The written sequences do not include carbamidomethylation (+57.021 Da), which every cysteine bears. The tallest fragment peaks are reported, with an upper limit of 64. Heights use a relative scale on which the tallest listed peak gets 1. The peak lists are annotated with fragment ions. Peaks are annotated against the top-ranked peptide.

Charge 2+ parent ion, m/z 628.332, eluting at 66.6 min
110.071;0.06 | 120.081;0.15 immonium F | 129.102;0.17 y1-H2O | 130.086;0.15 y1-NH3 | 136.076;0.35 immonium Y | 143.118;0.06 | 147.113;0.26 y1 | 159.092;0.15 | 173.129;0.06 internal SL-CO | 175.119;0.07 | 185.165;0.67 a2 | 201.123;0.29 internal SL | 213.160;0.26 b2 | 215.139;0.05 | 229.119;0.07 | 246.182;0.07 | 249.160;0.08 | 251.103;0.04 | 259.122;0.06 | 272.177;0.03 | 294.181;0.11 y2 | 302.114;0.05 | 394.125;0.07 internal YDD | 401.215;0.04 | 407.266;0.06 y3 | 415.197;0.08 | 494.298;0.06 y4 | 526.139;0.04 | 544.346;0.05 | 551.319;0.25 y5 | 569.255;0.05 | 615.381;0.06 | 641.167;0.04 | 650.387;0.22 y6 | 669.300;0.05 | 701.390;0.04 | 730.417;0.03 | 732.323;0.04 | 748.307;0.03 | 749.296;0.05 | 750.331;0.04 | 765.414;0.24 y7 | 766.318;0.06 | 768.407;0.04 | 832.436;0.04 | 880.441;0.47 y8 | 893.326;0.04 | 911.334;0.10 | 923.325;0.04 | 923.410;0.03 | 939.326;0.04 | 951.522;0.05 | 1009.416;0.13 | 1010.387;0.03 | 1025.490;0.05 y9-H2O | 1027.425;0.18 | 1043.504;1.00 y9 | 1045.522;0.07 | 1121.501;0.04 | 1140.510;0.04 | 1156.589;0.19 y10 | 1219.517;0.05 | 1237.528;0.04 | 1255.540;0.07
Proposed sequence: VLYDDVGSLFK
Assignment confidence: 99%
PTMs: none | Intensity explained: 67% | Bond coverage: 10 of 10 | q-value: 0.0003 | Measured neutral mass: 1254.649 Da | Order not fixed by the main ion series: none

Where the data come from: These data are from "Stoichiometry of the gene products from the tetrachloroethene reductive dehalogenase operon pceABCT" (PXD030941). Sonication lysis, ultracentrifugation into soluble and membrane fractions, RapiGest, reduction/alkylation, Trypsin/LysC digestion, C18 stage tip; nanoLC C18 150 min gradient on Orbitrap Exploris 480, DDA top10 HCD. Digestion protease: trypsin. Spectrometer: Orbitrap Exploris 480.